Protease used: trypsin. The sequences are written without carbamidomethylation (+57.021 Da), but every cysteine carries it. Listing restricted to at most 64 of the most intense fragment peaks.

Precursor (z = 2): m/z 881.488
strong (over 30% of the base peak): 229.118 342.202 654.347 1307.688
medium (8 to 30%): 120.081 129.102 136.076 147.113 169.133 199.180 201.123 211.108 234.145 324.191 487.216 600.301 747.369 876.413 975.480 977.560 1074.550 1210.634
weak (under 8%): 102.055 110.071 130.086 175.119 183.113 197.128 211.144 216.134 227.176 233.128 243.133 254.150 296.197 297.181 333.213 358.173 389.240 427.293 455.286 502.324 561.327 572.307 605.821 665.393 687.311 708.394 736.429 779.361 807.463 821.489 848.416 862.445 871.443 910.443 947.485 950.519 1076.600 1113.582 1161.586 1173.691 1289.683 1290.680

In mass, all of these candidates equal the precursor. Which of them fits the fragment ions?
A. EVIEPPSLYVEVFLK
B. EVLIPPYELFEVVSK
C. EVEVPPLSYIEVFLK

The answer is EVLIPPYELFEVVSK, option B. In terms of matched b and y ions, the counts are 3 for A, 14 for B and 2 for C.

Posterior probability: 0.99
Peak labels:
a1+ 102.055
F immonium 120.081
y1-H2O+ 129.102
y1-NH3+ 130.086
Y immonium 136.076
y1+ 147.113
internal LI-CO 199.180
a2+ 201.123
b2-H2O+ 211.108
internal IP 211.144
y2-H2O+ 216.134
internal LI 227.176
b2+ 229.118
y2+ 234.145
internal EL 243.133
b3-H2O+ 324.191
y3+ 333.213
b3+ 342.202
internal PPY 358.173
a4+ 427.293
b4+ 455.286
internal PPYE 487.216
y5+ 561.327
internal PPYEL 600.301
y10++ 605.821
y11++ 654.347
y6+ 708.394
internal PPYELF 747.369
internal PYELFE 779.361
y8+ 950.519
y9+ 1113.582
y10+ 1210.634
y11-H2O+ 1289.683
y11-H2O+ 13C 1290.680
y11+ 1307.688